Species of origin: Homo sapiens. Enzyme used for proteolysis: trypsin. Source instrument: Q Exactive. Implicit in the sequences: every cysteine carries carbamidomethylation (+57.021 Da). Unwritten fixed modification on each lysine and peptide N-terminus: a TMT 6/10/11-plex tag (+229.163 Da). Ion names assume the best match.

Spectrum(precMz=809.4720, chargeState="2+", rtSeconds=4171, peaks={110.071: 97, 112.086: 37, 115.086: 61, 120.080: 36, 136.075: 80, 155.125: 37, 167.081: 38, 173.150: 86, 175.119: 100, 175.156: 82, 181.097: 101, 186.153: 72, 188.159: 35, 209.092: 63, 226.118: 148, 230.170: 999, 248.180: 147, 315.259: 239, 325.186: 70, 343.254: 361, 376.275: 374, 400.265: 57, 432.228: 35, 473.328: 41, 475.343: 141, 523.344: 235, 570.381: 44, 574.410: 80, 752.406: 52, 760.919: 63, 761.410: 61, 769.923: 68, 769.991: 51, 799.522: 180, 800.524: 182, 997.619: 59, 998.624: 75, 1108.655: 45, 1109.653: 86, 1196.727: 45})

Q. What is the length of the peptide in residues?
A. 10 residues long.

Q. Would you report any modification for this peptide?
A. Yes, it bears phosphorylation on T3.

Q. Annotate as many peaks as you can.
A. 376.28 y1, 475.34 y2, 574.41 y3, 799.52 y5, 400.27 y5++, 997.62 y7, 343.25 b1, 523.34 b3-H3PO4, 315.26 a1, 325.19 int PQV, 230.17 cleaved tag, 800.52 y5 iso1

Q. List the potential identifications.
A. LPT(+79.97)PTPQVVK
Confidence: very high, 98%
Alternatives: nothing close

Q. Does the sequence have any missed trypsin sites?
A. None were missed.

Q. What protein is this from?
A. Isoform 4 of Microtubule-associated protein 4 (MAP4, P27816-4), residues 50 to 59.